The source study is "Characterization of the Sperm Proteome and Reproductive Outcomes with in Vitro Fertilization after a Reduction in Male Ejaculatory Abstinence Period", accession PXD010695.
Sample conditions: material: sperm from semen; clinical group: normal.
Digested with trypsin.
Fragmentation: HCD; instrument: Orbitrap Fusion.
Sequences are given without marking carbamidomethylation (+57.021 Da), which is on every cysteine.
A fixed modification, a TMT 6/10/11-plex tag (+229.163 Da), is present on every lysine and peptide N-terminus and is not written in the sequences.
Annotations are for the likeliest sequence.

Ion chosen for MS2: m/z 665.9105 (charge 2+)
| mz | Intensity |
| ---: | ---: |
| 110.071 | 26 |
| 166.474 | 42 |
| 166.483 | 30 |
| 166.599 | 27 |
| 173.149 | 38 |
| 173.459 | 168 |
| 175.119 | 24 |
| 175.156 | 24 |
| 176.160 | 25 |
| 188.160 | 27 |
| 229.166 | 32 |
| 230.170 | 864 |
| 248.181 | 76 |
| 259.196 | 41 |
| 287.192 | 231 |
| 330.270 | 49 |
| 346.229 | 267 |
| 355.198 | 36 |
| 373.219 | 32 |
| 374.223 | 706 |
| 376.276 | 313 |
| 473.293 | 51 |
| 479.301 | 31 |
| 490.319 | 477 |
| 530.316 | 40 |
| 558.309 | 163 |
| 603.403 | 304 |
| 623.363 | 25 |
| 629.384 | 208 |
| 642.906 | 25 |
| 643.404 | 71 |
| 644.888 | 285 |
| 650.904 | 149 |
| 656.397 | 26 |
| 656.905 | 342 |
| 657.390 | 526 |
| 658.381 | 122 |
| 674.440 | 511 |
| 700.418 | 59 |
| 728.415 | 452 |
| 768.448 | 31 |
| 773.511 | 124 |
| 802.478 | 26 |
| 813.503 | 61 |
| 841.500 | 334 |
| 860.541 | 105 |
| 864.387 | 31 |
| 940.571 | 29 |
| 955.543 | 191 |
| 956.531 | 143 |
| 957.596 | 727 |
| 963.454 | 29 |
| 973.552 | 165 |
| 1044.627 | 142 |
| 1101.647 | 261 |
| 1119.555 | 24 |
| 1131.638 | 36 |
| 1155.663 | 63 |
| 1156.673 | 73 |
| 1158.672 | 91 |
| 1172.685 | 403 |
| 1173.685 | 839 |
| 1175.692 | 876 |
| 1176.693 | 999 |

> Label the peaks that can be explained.
y1	376.276
y2	490.319
y3	603.403
y4	674.440
y5	773.511
y6	860.541
y7	957.596
y7^2	479.301
y8	1044.627
b1	287.192
b2	374.223
b4	558.309
b6	728.415
b7	841.500
b8	955.543
y2-17	473.293
y7-17	940.571
a1	259.196
a2	346.229
a4	530.316
a6	700.418
a7	813.503
precursor-18^2	656.905
PSVA internal	355.198
cleaved tag	230.170

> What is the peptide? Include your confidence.
GSPSVAINK (0.99)

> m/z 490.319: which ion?
The ion observed at m/z 490.319 is y2. It represents the last 2 residues (NK), charge 1+.

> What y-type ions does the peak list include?
y1, y2, y3, y4, y5, y6, y7 and y8.

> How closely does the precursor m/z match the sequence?
That is an error of +3.2 ppm, since the calculated m/z is 665.9084.

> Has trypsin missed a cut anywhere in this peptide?
There are none.